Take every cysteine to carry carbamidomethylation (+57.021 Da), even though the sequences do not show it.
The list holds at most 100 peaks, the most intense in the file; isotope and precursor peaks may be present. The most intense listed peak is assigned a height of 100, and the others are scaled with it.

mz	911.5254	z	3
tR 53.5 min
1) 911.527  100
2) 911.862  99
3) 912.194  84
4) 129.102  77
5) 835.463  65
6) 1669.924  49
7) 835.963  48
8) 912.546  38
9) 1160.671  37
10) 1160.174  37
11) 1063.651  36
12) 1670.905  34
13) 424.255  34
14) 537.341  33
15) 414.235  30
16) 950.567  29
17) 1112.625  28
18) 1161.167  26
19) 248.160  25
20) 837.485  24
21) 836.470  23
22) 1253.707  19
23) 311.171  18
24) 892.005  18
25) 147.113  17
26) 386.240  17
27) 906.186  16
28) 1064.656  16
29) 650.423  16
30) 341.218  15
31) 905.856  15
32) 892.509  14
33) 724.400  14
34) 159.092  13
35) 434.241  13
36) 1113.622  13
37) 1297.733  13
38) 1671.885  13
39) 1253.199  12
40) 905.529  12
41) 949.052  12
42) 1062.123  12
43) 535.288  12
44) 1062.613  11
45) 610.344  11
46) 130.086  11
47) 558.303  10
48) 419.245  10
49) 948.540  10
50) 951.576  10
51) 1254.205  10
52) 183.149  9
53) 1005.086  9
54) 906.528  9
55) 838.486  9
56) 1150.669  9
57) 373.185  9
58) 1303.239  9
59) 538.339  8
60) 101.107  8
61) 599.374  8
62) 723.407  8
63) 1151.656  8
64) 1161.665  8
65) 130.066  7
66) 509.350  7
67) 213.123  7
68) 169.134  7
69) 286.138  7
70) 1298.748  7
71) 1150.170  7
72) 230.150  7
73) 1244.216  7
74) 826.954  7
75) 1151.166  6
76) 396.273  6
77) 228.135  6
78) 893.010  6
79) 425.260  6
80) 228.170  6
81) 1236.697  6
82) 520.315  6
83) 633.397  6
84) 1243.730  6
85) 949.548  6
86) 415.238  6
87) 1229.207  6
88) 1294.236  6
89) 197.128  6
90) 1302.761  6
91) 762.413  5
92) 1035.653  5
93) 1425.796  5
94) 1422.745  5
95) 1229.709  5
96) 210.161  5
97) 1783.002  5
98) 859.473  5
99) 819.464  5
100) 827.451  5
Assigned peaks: 147.113 is y1 +K; 248.160 is y2 +T; 434.241 is y3 +W; 535.288 is y4 +T; 762.413 is y6 +QV; 859.473 is y7 +P; 1112.625 is y9 +PR; 1297.733 is y11 +GK; 1425.796 is y12 +Q; 1669.924 is y14 +PF; 835.463 is y14++; 1783.002 is y15 +I; 892.005 is y15++; 948.540 is y16++ +L; 1005.086 is y17++ +L; 1160.174 is y20++ +PVN; 1253.199 is y22++ +GE; 228.170 is b2 +KV; 414.235 is b4 +GE; 724.400 is b7 +PVN; 837.485 is b8 +L; 419.245 is b8++; 950.567 is b9 +L; 1063.651 is b10 +I; 1150.170 is b21++; 129.102 is y1-H2O; 130.086 is y1-NH3; 230.150 is y2-H2O; 826.954 is y14-NH3++; 1294.236 is y23-NH3++; 210.161 is b2-H2O; 819.464 is b8-H2O; 101.107 is a1; 386.240 is a4; 1035.653 is a10; 905.529 is precursor-H2O+++; 911.527 is precursor+++; 169.134 is internal-PV-CO; 197.128 is internal-PV; 228.135 is internal-NL; 286.138 is internal-VGE; 311.171 is internal-PVN; 341.218 is internal-NLL; 373.185 is internal-PFQ; 424.255 is internal-PVNL; 537.341 is internal-PVNLL; 558.303 is internal-PFQGK; 650.423 is internal-PVNLLI; 159.092 is immonium W; 415.238 is b4 iso1; 425.260 is internal-PVNL iso1; 538.339 is internal-PVNLL iso1; 827.451 is y14-NH3++ iso1; 835.963 is y14++ iso1; 836.470 is y14++ iso2; 838.486 is b8 iso1; 892.509 is y15++ iso1; 893.010 is y15++ iso2; 905.856 is precursor-H2O+++ iso1; 906.186 is precursor-H2O+++ iso2; 906.528 is precursor-H2O+++ iso3; 911.862 is precursor+++ iso1; 912.194 is precursor+++ iso2; 951.576 is b9 iso1; 1064.656 is b10 iso1; 1113.622 is y9 iso1; 1150.669 is b21++ iso1; 1151.166 is b21++ iso2; 1160.671 is y20++ iso1; 1161.167 is y20++ iso2; 1161.665 is y20++ iso3; 1253.707 is y22++ iso1; 1254.205 is y22++ iso2
Candidate: KVGEPVNLLIPFQGKPRPQVTWTK [confident]
Modifications: none
Monoisotopic mass: 2731.5537 Da
Error: +0.2 ppm
Explained intensity: 84%
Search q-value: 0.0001
Protein match: Myosin-binding protein C, cardiac-type (Mybpc3, O70468)
Protein positions: 982-1005
Organism: Mus musculus
Order taken from the database: K1-V2, G3-E4, P5-N7, P11-F12, G14-K15, P16-R17, Q19-V20

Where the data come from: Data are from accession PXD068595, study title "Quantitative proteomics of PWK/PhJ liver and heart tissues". Taxonomy: Mus musculus. Sample conditions: strain: PWK/PhJ; material: heart. The peptides come from proteins digested with trypsin. Spectra were acquired by HCD fragmentation; the instrument was Orbitrap Exploris 480.